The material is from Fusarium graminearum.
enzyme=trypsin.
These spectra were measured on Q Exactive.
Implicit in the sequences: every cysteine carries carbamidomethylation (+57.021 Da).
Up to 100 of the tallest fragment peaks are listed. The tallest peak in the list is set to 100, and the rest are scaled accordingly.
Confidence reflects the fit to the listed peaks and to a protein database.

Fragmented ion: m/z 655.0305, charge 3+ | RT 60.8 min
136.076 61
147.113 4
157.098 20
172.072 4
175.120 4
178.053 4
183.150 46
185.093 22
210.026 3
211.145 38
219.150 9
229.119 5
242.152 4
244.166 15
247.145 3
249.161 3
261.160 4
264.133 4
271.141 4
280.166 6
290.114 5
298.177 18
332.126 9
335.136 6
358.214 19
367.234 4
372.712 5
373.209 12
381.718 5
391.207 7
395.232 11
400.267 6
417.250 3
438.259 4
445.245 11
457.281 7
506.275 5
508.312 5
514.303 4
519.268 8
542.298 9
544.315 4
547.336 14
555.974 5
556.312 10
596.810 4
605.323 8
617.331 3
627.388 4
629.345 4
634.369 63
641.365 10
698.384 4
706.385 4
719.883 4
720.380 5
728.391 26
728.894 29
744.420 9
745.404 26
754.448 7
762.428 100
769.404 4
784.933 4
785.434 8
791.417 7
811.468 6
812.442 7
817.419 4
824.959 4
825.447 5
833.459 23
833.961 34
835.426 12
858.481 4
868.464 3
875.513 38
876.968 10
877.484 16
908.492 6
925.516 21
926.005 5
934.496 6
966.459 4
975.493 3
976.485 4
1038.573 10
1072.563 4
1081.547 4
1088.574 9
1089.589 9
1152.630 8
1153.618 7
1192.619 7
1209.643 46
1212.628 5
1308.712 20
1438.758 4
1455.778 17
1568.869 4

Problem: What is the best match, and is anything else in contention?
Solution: LPSPIFVGNYLQSFRPK
Match confidence: 99%

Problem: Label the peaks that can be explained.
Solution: Y immonium at 136.076; y(1) at 147.113; int VG at 157.098; int GN at 172.072; a(2) at 183.150; int PS at 185.093; b(2) at 211.145; int FV-CO at 219.150; int LQ at 242.152; y(2) at 244.166; int FV at 247.145; int IF at 261.160; int VGN at 271.141; b(3)-H2O at 280.166; b(3) at 298.177; int GNY at 335.136; int PIF at 358.214; a(4) at 367.234; y(6)-H2O++ at 372.712; y(6)-NH3++ at 373.209; y(6)++ at 381.718; int SFR at 391.207; b(4) at 395.232; y(3) at 400.267; int IFVG at 417.250; y(7)++ at 438.259; int SPIF at 445.245; int PIFV at 457.281; b(5) at 508.312; int PIFVG at 514.303; int QSFR at 519.268; int PSPIF at 542.298; y(4) at 547.336; y(14)+++ at 555.974; y(14)+++ M+1 at 556.312; y(10)-NH3++ at 596.810; y(10)++ at 605.323; y(5) at 634.369; int PSPIFV at 641.365; y(12)-NH3++ at 719.883; y(12)-NH3++ M+1 at 720.380; y(12)++ at 728.391; y(12)++ M+1 at 728.894; y(6)-H2O at 744.420; y(6)-NH3 at 745.404; b(7) at 754.448; y(6) at 762.428; y(13)++ at 784.933; b(8) at 811.468; y(14)++ at 833.459; y(14)++ M+1 at 833.961; y(7)-NH3 at 858.481; y(15)-NH3++ at 868.464; y(7) at 875.513; y(15)++ at 876.968; b(9)-NH3 at 908.492; b(9) at 925.516; y(8) at 1038.573; b(10) at 1088.574; y(9) at 1152.630; y(10)-NH3 at 1192.619; y(10) at 1209.643; y(11) at 1308.712; y(12)-NH3 at 1438.758; y(12) at 1455.778; y(13) at 1568.869